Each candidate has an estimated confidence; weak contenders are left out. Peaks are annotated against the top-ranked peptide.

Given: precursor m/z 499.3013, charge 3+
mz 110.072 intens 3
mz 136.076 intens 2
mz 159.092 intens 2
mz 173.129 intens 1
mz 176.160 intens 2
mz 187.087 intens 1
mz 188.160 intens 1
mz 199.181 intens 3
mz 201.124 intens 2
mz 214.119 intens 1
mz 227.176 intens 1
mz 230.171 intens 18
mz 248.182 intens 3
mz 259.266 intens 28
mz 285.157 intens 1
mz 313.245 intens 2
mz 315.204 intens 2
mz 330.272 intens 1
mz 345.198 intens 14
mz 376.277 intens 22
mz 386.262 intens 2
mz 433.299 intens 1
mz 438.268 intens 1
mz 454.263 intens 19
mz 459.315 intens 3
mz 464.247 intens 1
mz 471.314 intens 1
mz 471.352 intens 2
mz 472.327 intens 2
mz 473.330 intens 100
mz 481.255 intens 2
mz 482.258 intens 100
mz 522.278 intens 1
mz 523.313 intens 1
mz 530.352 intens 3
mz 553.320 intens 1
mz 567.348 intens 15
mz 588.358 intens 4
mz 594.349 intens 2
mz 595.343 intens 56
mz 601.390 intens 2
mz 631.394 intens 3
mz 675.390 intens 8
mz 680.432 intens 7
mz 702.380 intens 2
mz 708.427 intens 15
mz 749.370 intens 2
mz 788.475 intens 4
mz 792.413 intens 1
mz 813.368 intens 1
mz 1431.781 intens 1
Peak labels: 110.072 imm. H, 173.129 int(IS-CO), 199.181 int(II-CO), 201.124 int(IS), 227.176 int(II), 230.171 cleaved tag, 345.198 b1+, 376.277 y1+, 454.263 a2+, 464.247 b2-H2O+, 473.330 y2+, 482.258 b2+, 567.348 a3+, 588.358 y3+, 595.343 b3+, 675.390 y4+, 680.432 a4+, 708.427 b4+, 788.475 y5+
Call: [TMT6plex]-DHIIISDPK[TMT6plex]
How sure: firm
Modifications: a TMT 6/10/11-plex tag on the N-terminus and a TMT 6/10/11-plex tag on K9; Formula: C62[13C]8H116N14[15N]2O19; Precursor mass error: +0.6 ppm; Matched intensity: 83%; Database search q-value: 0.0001; Source protein: Spore coat protein GerQ (gerQ, P39620); Position in protein: 138-146; Organism: Bacillus subtilis; Residues whose order the peaks leave open: none

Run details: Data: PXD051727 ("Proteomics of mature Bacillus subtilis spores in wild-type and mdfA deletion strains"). Species of origin: Bacillus subtilis PY79. The sample: strain: PY79; material: mature spores; extract: high pH reversed-phase peptide fraction; fraction: 3. Enzyme: trypsin. Mass spectrometer: Orbitrap Fusion.